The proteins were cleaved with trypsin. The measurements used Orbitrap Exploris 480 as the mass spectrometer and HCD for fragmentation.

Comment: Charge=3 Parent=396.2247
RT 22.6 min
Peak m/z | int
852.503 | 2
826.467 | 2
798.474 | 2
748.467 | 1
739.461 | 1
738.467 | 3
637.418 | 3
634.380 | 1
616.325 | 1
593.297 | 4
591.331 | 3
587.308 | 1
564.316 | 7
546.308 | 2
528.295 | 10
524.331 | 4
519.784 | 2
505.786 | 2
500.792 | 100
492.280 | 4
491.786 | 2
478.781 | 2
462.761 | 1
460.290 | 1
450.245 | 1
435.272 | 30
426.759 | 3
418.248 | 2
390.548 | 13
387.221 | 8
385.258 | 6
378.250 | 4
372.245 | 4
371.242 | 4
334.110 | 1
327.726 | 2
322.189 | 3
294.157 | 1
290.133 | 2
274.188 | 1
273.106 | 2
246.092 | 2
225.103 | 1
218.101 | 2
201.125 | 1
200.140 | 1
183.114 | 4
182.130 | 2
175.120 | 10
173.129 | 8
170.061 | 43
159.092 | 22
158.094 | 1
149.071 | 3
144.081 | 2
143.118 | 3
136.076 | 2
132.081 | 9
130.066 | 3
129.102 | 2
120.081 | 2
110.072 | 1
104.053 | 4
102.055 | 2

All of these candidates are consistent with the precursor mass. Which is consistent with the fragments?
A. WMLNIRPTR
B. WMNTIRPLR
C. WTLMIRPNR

B

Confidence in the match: 99%
Peak identities: Imm-M 104.053, y1-NH3 158.094, Imm-W 159.092, y1 175.120, MN internal 246.092, a2 290.133, y5^2 327.726, TIR internal 371.242, y6^2 378.250, y3 385.258, prec-NH3^3 390.548, y7-NH3^2 426.759, y7^2 435.272, y8-H2O^2 491.786, y8-NH3^2 492.280, y8^2 500.792, y4-NH3 524.331, y5-NH3 637.418, y6-NH3 738.467, y7-NH3 852.503